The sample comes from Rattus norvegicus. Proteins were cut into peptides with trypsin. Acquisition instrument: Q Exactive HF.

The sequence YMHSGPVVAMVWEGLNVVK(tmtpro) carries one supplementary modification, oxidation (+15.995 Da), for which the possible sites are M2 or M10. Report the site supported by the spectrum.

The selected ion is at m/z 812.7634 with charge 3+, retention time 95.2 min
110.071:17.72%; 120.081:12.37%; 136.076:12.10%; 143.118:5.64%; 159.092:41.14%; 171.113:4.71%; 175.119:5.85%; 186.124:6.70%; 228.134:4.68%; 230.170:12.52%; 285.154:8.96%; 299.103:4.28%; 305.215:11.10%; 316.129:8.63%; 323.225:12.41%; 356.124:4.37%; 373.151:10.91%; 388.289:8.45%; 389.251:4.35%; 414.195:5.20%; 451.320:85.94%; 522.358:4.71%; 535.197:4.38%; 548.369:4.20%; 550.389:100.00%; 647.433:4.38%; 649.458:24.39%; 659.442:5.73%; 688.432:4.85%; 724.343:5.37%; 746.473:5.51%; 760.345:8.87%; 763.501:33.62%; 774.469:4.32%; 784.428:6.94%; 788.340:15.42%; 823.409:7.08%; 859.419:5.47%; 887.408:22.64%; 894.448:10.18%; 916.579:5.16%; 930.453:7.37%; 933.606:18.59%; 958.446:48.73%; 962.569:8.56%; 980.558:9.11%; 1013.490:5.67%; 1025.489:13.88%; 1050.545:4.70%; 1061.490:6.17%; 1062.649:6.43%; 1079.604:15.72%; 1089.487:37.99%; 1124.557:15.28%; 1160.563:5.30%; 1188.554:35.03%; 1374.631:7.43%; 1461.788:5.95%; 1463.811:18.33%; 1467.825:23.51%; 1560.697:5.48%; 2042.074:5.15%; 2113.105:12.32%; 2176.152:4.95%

It is on M2, making the peptide YM(ox)HSGPVVAMVWEGLNVVK(tmtpro). The modification must be on M2, not on M10, to fit b7 at 788.340, b8 at 887.408 and b9 at 958.446.

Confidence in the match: strong
Ions assigned: y1 = 451.320; y2 = 550.389; y3 = 649.458; y4 = 763.501; y6 = 933.606; y7 = 1062.649; b4 = 535.197; b7 = 788.340; b8 = 887.408; b9 = 958.446; b10 = 1089.487; b11 = 1188.554; b12 = 1374.631; b14 = 1560.697; y4-NH3 = 746.473; y6-NH3 = 916.579; b7-CH4SO = 724.343; b8-CH4SO = 823.409; b9-CH4SO = 894.448; b10-CH4SO = 1025.489; b11-CH4SO = 1124.557; a7 = 760.345; a8 = 859.419; a9 = 930.453; a10 = 1061.490; a11 = 1160.563; int VA-CO = 143.118; int VA = 171.113; int LN = 228.134; int GLN = 285.154; int WE = 316.129; int WEG = 373.151; immonium H = 110.071; immonium Y = 136.076; immonium W = 159.092; intact tag = 305.215